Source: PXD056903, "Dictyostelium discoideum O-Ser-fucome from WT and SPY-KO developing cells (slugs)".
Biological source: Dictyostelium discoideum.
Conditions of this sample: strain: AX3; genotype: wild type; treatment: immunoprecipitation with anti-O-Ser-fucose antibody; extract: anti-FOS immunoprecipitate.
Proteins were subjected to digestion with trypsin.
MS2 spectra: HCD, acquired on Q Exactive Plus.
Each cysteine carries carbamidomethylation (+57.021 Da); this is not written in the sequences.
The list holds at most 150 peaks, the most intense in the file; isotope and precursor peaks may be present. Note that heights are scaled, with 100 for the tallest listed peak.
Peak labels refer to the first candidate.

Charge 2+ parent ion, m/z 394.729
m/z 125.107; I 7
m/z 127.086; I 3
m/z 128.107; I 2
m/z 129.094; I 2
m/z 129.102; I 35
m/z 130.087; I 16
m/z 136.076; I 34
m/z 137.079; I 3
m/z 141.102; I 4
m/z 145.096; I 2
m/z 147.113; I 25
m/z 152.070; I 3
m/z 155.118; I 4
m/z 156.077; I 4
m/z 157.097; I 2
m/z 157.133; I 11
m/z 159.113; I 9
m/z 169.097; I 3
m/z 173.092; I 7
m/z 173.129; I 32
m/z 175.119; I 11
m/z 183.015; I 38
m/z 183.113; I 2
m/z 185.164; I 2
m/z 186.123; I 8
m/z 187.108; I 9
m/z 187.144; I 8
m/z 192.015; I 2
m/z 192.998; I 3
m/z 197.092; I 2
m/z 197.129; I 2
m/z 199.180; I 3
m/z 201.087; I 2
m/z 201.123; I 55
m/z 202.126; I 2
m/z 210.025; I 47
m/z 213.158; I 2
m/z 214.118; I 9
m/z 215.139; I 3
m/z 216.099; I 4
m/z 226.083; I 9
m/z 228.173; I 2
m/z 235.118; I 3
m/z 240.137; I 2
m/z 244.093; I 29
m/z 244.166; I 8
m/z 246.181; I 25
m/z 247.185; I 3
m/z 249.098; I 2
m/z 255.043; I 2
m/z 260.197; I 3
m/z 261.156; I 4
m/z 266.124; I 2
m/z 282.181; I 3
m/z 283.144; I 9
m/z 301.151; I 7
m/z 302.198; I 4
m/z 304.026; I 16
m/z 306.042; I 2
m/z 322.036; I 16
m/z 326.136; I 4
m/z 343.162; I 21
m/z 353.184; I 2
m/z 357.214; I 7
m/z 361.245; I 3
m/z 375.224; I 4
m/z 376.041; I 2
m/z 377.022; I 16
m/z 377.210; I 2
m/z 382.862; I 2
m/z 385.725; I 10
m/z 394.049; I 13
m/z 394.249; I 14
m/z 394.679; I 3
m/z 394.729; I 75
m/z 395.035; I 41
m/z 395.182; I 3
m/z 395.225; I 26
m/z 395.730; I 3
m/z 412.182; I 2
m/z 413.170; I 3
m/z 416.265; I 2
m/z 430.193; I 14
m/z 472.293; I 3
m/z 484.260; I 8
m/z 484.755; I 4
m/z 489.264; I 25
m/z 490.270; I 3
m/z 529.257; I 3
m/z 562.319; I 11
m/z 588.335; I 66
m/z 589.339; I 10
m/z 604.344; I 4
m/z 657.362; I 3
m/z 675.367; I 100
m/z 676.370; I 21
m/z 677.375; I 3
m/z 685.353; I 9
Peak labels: 147.113: y1, 246.181: y2, 375.224: y3, 489.264: y4, 588.335: y5, 675.367: y6, 201.123: b2, 129.102: y1-H2O, 130.087: y1-NH3, 357.214: y3-H2O, 657.362: y6-H2O, 183.113: b2-H2O, 282.181: b3-H2O, 173.129: a2, 385.725: parent-H2O²⁺, 394.729: parent²⁺, 159.113: internal SV-CO, 169.097: internal SV-H2O, 186.123: internal VN-CO, 187.108: internal SV, 214.118: internal VN, 216.099: internal NE-CO, 226.083: internal NE-H2O, 244.093: internal NE, 301.151: internal SVN, 343.162: internal VNE, 430.193: internal SVNE, 202.126: b2 13C, 247.185: y2 13C, 490.270: y4 13C, 589.339: y5 13C, 676.370: y6 13C, 677.375: y6 13C2
Proposed peptide: LSVNEVK
ID confidence: 99%
PTMs: none
Explained intensity: 58%
Bonds covered: 6 of 6
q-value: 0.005